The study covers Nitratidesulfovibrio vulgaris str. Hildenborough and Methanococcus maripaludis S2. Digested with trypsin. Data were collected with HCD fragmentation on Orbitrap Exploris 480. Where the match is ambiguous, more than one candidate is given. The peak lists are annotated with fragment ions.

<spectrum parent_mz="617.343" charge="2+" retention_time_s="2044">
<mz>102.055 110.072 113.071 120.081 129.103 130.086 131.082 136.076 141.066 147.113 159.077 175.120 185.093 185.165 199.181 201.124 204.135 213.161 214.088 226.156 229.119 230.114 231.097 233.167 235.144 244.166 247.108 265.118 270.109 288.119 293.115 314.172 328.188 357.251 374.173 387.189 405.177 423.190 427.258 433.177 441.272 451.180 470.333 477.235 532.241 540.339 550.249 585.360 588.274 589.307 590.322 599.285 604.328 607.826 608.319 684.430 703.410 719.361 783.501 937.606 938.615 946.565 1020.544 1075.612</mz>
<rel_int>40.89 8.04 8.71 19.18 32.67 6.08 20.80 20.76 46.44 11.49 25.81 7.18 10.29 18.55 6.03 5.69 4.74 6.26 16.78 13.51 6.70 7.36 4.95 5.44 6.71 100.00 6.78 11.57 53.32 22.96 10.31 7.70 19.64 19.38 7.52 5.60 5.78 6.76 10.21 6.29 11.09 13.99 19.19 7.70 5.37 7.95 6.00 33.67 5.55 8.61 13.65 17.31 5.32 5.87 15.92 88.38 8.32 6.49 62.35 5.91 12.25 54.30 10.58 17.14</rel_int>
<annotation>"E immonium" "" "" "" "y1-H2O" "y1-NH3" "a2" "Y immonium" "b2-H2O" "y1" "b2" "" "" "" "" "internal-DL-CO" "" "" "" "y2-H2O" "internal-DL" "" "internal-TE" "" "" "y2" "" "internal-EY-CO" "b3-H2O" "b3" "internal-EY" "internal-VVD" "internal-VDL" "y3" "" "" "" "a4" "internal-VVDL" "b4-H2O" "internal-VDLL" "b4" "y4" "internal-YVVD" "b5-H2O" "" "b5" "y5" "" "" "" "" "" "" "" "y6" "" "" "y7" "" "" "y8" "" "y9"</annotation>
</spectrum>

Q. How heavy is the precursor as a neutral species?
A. Neutral mass = 2 × (m/z − 1.00728) = 1232.671 Da.

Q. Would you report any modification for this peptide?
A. No.

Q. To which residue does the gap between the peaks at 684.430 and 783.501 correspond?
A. The gap comes to 99.071. The residue that fits is valine (V), residue mass 99.068.

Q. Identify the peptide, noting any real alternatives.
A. GTEYVVDLLPK
Probability: 0.99

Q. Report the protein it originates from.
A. Nitrogen regulatory protein P-II (glnK1, Q6M153, Methanococcus maripaludis), residues 48 to 58.

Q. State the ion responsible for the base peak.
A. m/z 244.166 is identified as y2, representing the last 2 residues (PK), charge 1+.

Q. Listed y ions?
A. y1, y2, y3, y4, y5, y6, y7, y8 and y9.

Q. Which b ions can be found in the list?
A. b2, b3, b4 and b5.